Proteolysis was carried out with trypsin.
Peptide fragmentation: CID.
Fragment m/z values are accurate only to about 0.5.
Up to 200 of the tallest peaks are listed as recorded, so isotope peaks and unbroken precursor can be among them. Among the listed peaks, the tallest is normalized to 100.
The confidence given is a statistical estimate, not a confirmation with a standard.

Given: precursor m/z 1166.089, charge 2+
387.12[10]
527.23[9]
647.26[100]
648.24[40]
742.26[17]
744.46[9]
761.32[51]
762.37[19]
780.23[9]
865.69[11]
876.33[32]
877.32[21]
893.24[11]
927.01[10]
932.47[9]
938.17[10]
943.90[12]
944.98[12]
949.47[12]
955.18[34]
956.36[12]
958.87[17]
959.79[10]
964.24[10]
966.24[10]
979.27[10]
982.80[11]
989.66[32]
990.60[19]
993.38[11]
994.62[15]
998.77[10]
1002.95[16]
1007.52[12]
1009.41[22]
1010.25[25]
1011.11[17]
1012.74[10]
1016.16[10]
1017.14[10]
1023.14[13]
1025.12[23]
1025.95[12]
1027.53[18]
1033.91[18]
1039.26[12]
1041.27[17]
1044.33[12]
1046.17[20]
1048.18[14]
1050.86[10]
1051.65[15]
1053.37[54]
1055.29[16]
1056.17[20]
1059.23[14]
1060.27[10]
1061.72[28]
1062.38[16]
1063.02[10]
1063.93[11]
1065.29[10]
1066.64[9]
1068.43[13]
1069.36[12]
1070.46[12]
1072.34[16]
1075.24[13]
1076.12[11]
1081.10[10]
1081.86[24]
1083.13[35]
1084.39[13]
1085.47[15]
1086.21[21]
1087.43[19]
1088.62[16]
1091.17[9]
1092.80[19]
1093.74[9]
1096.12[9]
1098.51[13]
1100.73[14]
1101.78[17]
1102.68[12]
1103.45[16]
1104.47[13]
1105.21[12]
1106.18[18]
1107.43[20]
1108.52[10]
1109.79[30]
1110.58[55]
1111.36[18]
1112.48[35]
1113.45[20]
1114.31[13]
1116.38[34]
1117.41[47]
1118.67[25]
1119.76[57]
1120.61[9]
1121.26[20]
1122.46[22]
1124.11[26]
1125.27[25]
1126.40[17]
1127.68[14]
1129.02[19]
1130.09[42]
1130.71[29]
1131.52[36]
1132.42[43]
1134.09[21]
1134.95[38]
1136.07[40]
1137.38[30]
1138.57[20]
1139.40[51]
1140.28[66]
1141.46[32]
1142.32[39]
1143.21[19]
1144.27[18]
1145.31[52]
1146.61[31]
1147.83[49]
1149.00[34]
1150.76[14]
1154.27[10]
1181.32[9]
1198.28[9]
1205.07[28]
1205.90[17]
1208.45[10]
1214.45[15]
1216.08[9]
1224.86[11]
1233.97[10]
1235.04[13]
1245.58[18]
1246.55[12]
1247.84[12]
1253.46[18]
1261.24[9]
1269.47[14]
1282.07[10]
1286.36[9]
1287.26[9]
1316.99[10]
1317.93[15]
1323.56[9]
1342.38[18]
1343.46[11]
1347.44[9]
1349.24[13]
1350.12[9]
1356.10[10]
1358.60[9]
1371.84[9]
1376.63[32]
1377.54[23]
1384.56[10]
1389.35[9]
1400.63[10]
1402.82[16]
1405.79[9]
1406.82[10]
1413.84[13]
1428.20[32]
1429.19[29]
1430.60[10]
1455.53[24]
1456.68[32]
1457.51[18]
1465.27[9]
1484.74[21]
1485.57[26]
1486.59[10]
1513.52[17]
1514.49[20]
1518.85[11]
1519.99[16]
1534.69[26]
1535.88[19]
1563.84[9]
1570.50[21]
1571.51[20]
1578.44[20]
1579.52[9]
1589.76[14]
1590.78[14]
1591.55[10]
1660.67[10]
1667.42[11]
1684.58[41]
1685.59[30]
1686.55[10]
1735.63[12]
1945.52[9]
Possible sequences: {"DELLAEANVMQQLDNPYIVR": "strong, 90%"}
Modified residues: none
Molecular formula: C101H163N27O34S
Calculated monoisotopic mass: 2330.1576 Da
Bonds covered: 10 of 19
Neutral mass: 2330.163 Da
Peak annotations:
ion	m/z
y(5)	647.26
y(6)	761.32
y(9)	1117.41
b(15)	1684.58
y(5) M+1	648.24
b(9)	955.18
y(8)	989.66
y(7)	876.33
y(11)	1376.63
b(15) M+1	1685.59
b(13)	1455.53
y(11) M+1	1377.54
b(14)	1570.50
y(7) M+1	877.32
b(14) M+1	1571.51
y(8) M+1	990.60
y(6) M+1	762.37
y(10)	1245.58
b(12)	1342.38
b(7)	742.26
b(11)	1214.45
y(13) M+1	1590.78
y(13)	1589.76
b(10)-H2O	1068.43
y(10) M+1	1246.55
b(9) M+1	956.36
b(12) M+1	1343.46
y(3)	387.12
y(14)	1660.67